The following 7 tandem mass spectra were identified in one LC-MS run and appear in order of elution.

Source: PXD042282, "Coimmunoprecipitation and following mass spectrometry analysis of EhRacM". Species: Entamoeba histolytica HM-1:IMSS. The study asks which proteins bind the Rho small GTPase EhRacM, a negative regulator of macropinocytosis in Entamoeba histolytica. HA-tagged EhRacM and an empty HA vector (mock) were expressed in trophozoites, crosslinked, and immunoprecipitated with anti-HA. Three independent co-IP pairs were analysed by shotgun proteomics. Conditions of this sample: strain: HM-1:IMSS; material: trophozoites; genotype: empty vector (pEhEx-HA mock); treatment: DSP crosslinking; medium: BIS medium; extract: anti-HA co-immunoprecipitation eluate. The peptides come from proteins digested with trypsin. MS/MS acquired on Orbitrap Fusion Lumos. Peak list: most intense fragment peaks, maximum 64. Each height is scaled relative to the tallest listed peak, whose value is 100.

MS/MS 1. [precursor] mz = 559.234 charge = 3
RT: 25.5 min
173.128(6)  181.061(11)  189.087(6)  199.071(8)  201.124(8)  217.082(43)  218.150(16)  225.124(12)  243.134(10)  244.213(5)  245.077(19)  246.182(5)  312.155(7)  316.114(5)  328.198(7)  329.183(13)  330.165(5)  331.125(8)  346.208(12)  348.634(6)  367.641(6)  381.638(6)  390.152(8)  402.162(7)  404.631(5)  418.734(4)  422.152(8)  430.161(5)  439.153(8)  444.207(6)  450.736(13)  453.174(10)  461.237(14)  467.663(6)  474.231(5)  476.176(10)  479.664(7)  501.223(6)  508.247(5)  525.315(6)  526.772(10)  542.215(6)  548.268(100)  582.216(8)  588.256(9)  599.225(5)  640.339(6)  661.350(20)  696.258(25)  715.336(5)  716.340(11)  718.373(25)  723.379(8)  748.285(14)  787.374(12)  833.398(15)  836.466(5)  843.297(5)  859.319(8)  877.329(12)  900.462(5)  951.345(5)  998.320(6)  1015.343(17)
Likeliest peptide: DEAHENM(+15.99)DGLSDQAK
Chance of being right: 99%
Mods: oxidation on M7; Calculated mass: 1674.6791 Da; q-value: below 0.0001; Protein: Uncharacterized protein (EHI_083620, C4M946); Residues whose order the peaks leave open: D1-E2, A14-K15
Fragment matches: {"y2-NH3": 201.12, "a2": 217.08, "y2": 218.15, "b2": 245.08, "b3": 316.11, "y3-H2O": 328.20, "y3-NH3": 329.18, "int(SDQ)": 331.13, "y3": 346.21, "b6^2": 348.63, "int(SDQA)": 402.16, "b7^2": 422.15, "y4-NH3": 444.21, "b4": 453.17, "y4": 461.24, "b8^2": 479.66, "y5": 548.27, "b5": 582.22, "b11-H2O^2": 599.23, "y6": 661.35, "b6": 696.26, "y7": 718.37, "y8": 833.40, "b7": 843.30, "b9-CH4SO": 951.35, "b9-NH3": 998.32, "b9": 1015.34}
Probable second peptide in the scan: TDLM(+15.99)DHAAVK (2+), giving y2 246.18, b3 330.17, y5 525.32, y6 640.34, y7 787.37, y8 900.46

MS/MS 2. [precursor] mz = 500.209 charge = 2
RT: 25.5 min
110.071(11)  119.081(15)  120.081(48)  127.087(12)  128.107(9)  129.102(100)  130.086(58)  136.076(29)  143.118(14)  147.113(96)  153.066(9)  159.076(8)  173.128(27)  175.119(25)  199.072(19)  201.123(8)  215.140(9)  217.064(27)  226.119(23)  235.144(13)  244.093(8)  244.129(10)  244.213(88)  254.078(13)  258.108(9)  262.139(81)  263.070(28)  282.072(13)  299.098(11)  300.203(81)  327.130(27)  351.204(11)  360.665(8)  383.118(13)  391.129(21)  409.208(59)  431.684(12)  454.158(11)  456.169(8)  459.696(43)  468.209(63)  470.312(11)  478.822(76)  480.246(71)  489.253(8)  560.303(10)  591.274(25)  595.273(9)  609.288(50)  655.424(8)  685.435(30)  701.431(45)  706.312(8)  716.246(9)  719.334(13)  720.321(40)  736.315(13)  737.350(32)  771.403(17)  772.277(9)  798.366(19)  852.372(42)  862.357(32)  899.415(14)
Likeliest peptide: M(+15.99)DQEAFDK
Chance of being right: 99%
Mods: oxidation on M1; Calculated mass: 998.4015 Da; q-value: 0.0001; Protein: acetyl-CoA carboxytransferase (EHI_082530, C4M6A4); Residues whose order the peaks leave open: none
Fragment matches: {"Imm-F": 120.08, "y1-H2O": 129.10, "y1-NH3": 130.09, "y1": 147.11, "b2-CH4SO": 199.07, "y2-H2O": 244.13, "y2": 262.14, "b2": 263.07, "b3-CH4SO": 327.13, "y6-NH3^2": 360.67, "b3": 391.13, "y3": 409.21, "b4-CH4SO": 456.17, "prec-CH4SO^2": 468.21, "y4": 480.25, "y5-H2O": 591.27, "y5": 609.29, "y6-H2O": 719.33, "y6-NH3": 720.32, "y6": 737.35, "y7": 852.37}

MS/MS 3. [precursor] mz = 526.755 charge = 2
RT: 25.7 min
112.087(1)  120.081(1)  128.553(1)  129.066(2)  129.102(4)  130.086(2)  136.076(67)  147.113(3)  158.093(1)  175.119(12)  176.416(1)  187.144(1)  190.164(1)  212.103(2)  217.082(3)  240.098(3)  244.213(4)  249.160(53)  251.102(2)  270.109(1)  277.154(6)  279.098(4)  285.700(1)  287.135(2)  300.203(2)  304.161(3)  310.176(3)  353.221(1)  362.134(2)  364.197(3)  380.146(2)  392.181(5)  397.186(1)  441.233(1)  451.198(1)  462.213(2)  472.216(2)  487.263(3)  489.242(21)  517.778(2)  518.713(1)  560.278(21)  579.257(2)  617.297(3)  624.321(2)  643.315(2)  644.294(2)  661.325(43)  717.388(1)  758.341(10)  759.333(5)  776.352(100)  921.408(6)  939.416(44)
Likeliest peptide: IYDTAGQER
Chance of being right: 99%
Mods: none; Calculated mass: 1051.4934 Da; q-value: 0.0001; Residues whose order the peaks leave open: G6-Q7
Fragment matches: {"Imm-R-NH3": 112.09, "int(AG)": 129.07, "Imm-Y": 136.08, "y1-NH3": 158.09, "y1": 175.12, "int(DT)": 217.08, "a2": 249.16, "int(YD-CO)": 251.10, "b2": 277.15, "int(YD)": 279.10, "y2-NH3": 287.14, "y2": 304.16, "int(YDT-H2O)": 362.13, "int(YDT)": 380.15, "b3": 392.18, "y4-NH3": 472.22, "y4": 489.24, "y5": 560.28, "y6-H2O": 643.32, "y6-NH3": 644.29, "y6": 661.33, "y7-H2O": 758.34, "y7-NH3": 759.33, "y7": 776.35, "y8-H2O": 921.41, "y8": 939.42}

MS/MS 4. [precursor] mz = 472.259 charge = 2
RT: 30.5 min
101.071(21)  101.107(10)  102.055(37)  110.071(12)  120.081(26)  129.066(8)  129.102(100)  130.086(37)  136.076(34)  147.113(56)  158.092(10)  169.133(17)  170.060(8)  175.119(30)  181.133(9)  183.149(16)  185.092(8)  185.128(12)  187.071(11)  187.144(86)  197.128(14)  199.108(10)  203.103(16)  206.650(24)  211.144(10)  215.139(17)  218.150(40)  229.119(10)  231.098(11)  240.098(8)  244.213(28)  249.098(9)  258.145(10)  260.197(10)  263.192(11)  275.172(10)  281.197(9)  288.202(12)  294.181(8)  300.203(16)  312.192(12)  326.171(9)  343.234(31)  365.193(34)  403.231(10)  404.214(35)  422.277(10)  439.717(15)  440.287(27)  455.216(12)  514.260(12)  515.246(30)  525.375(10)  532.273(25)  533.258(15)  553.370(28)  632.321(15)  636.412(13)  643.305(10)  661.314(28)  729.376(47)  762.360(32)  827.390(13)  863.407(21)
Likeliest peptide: TLPVEEQK
Chance of being right: 99%
Mods: none; Calculated mass: 942.5022 Da; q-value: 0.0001; Protein: Unconventional myosin IB (EHI_110810, C4LUC7); Residues whose order the peaks leave open: T1-L2
Fragment matches: {"Imm-Q": 101.07, "Imm-K": 101.11, "Imm-E": 102.06, "y1-H2O": 129.10, "y1-NH3": 130.09, "y1": 147.11, "a2": 187.14, "b2-H2O": 197.13, "b2": 215.14, "y2-NH3": 258.15, "y2": 275.17, "b3-H2O": 294.18, "b3": 312.19, "int(PVE)": 326.17, "y6^2": 365.19, "y3": 404.21, "int(PVEE)": 455.22, "y4-H2O": 515.25, "y4": 533.26, "y5": 632.32, "y6": 729.38}
Probable second peptide in the scan: KITPITTEQGEAK (3+), giving y2 218.15, b3 343.23, b4 440.29, y5 532.27, b5 553.37, y6 661.31, y7 762.36, y8 863.41

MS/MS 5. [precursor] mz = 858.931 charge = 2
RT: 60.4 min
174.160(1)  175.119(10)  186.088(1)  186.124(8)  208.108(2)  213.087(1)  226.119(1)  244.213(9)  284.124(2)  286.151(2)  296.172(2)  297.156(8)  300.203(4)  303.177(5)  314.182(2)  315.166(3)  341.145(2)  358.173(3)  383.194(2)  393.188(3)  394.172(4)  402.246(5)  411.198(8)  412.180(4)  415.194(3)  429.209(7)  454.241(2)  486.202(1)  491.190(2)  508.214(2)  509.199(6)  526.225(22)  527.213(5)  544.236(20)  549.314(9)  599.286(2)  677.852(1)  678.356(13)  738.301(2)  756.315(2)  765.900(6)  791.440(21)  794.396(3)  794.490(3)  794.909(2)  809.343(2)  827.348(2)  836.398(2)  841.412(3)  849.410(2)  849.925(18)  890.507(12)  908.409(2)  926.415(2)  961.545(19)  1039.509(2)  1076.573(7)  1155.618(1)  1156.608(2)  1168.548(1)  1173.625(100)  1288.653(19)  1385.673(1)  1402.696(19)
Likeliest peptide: EGKNDPDAVIEFVQR
Chance of being right: 99%
Mods: none; Calculated mass: 1715.8479 Da; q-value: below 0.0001; Residues whose order the peaks leave open: E1-G2
Fragment matches: {"y1": 175.12, "int(GK)": 186.12, "int(DP)": 213.09, "int(PDA)": 284.12, "y2-NH3": 286.15, "b3-H2O": 297.16, "y2": 303.18, "b3": 315.17, "int(KND)": 358.17, "int(PDAV)": 383.19, "y3": 402.25, "b4-H2O": 411.20, "b4-NH3": 412.18, "int(GKND)": 415.19, "b4": 429.21, "b5-H2O": 526.23, "b5-NH3": 527.21, "b5": 544.24, "y4": 549.31, "y5": 678.36, "b7-H2O": 738.30, "b7": 756.32, "y13^2": 765.90, "y6": 791.44, "b8-H2O": 809.34, "b8": 827.35, "prec-H2O^2": 849.93, "y7": 890.51, "b9-H2O": 908.41, "b9": 926.42, "y8": 961.55, "b10": 1039.51, "y9": 1076.57, "y10-H2O": 1155.62, "y10-NH3": 1156.61, "b11": 1168.55, "y10": 1173.63, "y11": 1288.65, "y12-NH3": 1385.67, "y12": 1402.70}

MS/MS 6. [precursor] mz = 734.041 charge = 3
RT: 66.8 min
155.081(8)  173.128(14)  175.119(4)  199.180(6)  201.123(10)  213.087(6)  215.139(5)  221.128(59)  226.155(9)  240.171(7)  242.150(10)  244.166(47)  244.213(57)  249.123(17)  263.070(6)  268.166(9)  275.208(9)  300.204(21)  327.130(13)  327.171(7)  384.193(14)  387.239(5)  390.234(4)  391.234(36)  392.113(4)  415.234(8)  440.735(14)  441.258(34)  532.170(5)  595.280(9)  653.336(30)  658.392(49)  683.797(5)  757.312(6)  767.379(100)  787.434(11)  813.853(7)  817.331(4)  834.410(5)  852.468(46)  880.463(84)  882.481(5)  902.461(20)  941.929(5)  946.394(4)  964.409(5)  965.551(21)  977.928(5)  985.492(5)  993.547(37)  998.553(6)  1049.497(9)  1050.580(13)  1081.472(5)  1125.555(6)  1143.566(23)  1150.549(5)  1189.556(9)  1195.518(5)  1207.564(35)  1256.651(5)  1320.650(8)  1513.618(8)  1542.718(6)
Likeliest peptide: RGINPDNIIGTM(+15.99)DEPGIFPK
Chance of being right: 99%
Mods: oxidation on M12; Calculated mass: 2199.0994 Da; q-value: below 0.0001; Residues whose order the peaks leave open: R1-N4, P5-D6, P15-I17, P19-K20
Fragment matches: {"int(PG)": 155.08, "int(PD)": 213.09, "y2-H2O": 226.16, "y2": 244.17, "int(M(+15.99)D)": 263.07, "int(PGI)": 268.17, "int(NPD)": 327.13, "b6^2": 327.17, "b7^2": 384.19, "y3": 391.23, "int(M(+15.99)DE)": 392.11, "int(PGIF)": 415.23, "b8^2": 440.74, "b4": 441.26, "y11-H2O^2": 595.28, "b6": 653.34, "y6": 658.39, "b7": 767.38, "y7": 787.43, "a8": 852.47, "b8": 880.46, "y8": 902.46, "a9": 965.55, "y9-CH4SO": 985.49, "b9": 993.55, "y9": 1049.50, "y11-CH4SO": 1143.57, "y10": 1150.55, "y11-H2O": 1189.56, "y11": 1207.56, "y12-CH4SO": 1256.65, "y12": 1320.65, "b14": 1542.72}

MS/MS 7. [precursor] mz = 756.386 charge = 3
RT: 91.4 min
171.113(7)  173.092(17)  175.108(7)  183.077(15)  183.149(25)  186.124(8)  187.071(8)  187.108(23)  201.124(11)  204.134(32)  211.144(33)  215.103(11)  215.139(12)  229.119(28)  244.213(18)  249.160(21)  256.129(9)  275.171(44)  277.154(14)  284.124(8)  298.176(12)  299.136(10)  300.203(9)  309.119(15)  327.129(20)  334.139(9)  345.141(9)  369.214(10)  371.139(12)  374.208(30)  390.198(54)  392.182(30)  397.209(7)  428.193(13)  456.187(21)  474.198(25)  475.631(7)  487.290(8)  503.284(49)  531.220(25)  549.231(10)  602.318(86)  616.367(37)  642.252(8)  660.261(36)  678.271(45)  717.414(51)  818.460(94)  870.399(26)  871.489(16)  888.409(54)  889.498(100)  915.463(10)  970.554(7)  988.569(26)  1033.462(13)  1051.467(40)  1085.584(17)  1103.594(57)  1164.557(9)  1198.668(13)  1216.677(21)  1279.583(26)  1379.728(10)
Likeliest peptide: EAGSFGEPLYLDVATTLLDAGK
Chance of being right: 99%
Mods: none; Calculated mass: 2266.1369 Da; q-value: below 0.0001; Protein: pyruvate dehydrogenase (NADP(+)) (EHI_051060, C4LTX6); Residues whose order the peaks leave open: E1-S4, F5-G6, P8-L9, G21-K22
Fragment matches: {"int(VA)": 171.11, "a2": 173.09, "b2-H2O": 183.08, "int(PL-CO)": 183.15, "y2-H2O": 186.12, "int(GE)": 187.07, "y2-NH3": 187.11, "int(LD-CO)": 201.12, "y2": 204.13, "int(PL)": 211.14, "int(DV)": 215.10, "int(TL)": 215.14, "int(LD)": 229.12, "int(LY-CO)": 249.16, "y3": 275.17, "int(LY)": 277.15, "int(GEP)": 284.12, "b4-H2O": 327.13, "int(FGE)": 334.14, "b4": 345.14, "int(PLY)": 374.21, "y4": 390.20, "int(YLD)": 392.18, "int(GEPL)": 397.21, "b5-H2O": 474.20, "int(PLYL)": 487.29, "y5": 503.28, "b6-H2O": 531.22, "b6": 549.23, "int(PLYLD)": 602.32, "y6": 616.37, "b7-H2O": 660.26, "b7": 678.27, "y7": 717.41, "y8": 818.46, "b9-H2O": 870.40, "y9-H2O": 871.49, "b9": 888.41, "y9": 889.50, "y10-H2O": 970.55, "y10": 988.57, "b10-H2O": 1033.46, "b10": 1051.47, "y11-H2O": 1085.58, "y11": 1103.59, "b11": 1164.56, "y12-H2O": 1198.67, "y12": 1216.68, "b12": 1279.58}